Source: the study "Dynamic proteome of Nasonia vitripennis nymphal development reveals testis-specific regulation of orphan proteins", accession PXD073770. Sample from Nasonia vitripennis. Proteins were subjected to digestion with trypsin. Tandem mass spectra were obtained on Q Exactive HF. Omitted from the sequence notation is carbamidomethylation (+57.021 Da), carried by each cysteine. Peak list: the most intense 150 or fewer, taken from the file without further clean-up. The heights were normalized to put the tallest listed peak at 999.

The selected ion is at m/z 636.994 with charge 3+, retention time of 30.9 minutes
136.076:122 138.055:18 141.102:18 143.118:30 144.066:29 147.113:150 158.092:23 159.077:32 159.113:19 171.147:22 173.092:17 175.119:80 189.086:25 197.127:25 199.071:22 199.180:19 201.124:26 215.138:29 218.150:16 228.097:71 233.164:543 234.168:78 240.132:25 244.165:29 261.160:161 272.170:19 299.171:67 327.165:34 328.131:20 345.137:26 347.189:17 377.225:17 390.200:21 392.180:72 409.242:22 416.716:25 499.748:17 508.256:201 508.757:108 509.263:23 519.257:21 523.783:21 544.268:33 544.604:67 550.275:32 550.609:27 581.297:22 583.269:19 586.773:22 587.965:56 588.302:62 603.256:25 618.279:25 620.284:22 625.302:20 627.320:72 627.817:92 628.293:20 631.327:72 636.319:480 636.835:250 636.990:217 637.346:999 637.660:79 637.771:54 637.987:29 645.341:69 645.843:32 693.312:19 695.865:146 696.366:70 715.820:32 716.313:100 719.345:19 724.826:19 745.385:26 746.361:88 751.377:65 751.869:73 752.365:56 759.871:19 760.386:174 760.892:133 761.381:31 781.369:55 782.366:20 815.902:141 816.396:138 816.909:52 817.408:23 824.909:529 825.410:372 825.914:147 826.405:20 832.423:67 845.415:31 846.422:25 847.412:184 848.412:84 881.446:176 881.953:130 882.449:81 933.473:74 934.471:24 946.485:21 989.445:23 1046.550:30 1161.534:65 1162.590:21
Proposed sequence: FLEETKDLTSQQRGEK (very strong)
Intensity explained: 50%; Backbone bonds with an ion: 11 of 15; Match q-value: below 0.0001; Protein: Ubiquitin carboxyl-terminal hydrolase (100118820, A0A7M7TE66); Organism: Nasonia vitripennis
Peak identities:
147.113 y1
189.086 int. TS
197.127 int. LT-H2O
215.138 int. LT
233.164 a2
234.168 a2+i
261.160 b2
390.200 b3
416.716 y7(2+)
523.783 y9(2+)
550.275 y14(3+)
550.609 y14(3+)+i
581.297 y10(2+)
587.965 y15(3+)
588.302 y15(3+)+i
620.284 b5
631.327 p-NH3(3+)
636.990 p(3+)
645.341 y11(2+)
645.843 y11(2+)+i
695.865 y12(2+)
696.366 y12(2+)+i
745.385 y6
751.377 y13-H2O(2+)
751.869 y13-NH3(2+)
752.365 y13-NH3(2+)+i
760.386 y13(2+)
760.892 y13(2+)+i
815.902 y14-H2O(2+)
816.396 y14-H2O(2+)+i
824.909 y14(2+)
825.410 y14(2+)+i
825.914 y14(2+)+2i
832.423 y7
845.415 b7-H2O
846.422 b7-H2O+i
881.446 y15(2+)
881.953 y15(2+)+i
882.449 y15(2+)+2i
933.473 y8
934.471 y8+i
1046.550 y9